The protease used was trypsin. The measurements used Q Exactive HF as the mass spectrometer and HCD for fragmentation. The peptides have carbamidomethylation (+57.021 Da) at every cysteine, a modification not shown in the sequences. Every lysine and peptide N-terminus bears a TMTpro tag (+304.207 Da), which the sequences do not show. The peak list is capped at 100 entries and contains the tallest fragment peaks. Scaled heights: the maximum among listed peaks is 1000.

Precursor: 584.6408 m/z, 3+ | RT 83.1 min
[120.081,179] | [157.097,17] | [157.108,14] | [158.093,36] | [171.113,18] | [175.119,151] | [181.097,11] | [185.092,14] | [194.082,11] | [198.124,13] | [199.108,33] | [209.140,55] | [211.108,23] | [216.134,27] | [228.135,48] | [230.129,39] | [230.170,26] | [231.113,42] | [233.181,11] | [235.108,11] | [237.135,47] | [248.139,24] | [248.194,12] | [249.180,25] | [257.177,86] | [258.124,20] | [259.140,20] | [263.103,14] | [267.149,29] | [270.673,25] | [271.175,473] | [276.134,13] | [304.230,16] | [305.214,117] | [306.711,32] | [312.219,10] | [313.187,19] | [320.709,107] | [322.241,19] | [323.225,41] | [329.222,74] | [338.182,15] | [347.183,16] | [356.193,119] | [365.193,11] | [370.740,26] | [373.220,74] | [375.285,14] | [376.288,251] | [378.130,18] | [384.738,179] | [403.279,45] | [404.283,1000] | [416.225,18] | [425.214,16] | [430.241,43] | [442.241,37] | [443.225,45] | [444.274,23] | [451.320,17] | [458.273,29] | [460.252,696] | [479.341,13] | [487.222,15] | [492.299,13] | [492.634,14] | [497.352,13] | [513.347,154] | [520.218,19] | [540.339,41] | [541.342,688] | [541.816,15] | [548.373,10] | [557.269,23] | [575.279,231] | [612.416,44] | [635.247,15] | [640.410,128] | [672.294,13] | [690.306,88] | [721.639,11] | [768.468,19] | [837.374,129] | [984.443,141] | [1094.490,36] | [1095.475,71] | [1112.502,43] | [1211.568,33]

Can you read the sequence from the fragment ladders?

From precursor m/z 584.6408 and charge 3+, the neutral mass comes to 1750.901 Da.

y series, C-terminal residue first, counted from water plus a proton (19.018):
y1 175.119: +156.101 = R
y3 373.220: +198.101 = a gap that fits P + T (order open)
y4 460.252: +87.032 = S
y5 575.279: +115.027 = D
y6 690.306: +115.027 = D
y7 837.374: +147.068 = F
y8 984.443: +147.069 = F
y9 1112.502: +128.059 = Q
y10 1211.568: +99.066 = V
Step from the final y ion to the whole peptide (MH+): 540.34 = a gap that fits H + V, after taking off the terminal +304.21 (order open)

Stepping through the b ions from the N-terminus, beginning from a proton (1.007):
b1 404.283: +403.276 = V with the terminal +304.21
b2 541.342: +137.059 = H
b3 640.410: +99.068 = V
b4 768.468: +128.058 = Q

From these steps alone: VHVQFFDDS<gap 198.101>R.

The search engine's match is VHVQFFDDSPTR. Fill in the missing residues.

PT accounts for the 198.101 gap (calc. 198.100).
The whole peptide comes to 1750.896 Da, against 1750.901 measured.

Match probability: 0.99
Explained peaks: b1 = 404.283; y4 = 460.252; b2 = 541.342; b2^2+ = 271.175; a1 = 376.288; y5 = 575.279; b4^2+ = 384.738; immonium F = 120.081; a2 = 513.347; y1 = 175.119; y8 = 984.443; y7 = 837.374; b3 = 640.410; y3-17 = 356.193; tag ion = 305.214; b3^2+ = 320.709; y6 = 690.306; y3 = 373.220; y9-17 = 1095.475; internal HV-28 = 209.140; internal VQ = 228.135; internal HV = 237.135; y4-17 = 443.225; a3 = 612.416; y9 = 1112.502; y4-18 = 442.241; y9-18 = 1094.490; y1-17 = 158.093; internal PT = 199.108; y10 = 1211.568; b5^2+ = 458.273; internal QF-28 = 248.139; y5-18 = 557.269; y2-17 = 259.140; b4 = 768.468; internal PT-28 = 171.113; internal FDD = 378.130; internal SP-28 = 157.097; internal FD = 263.103; internal SP = 185.092; y1-18 = 157.108; y6-18 = 672.294; internal QF = 276.134; internal PT-18 = 181.097; internal HVQ = 365.193; internal FD-28 = 235.108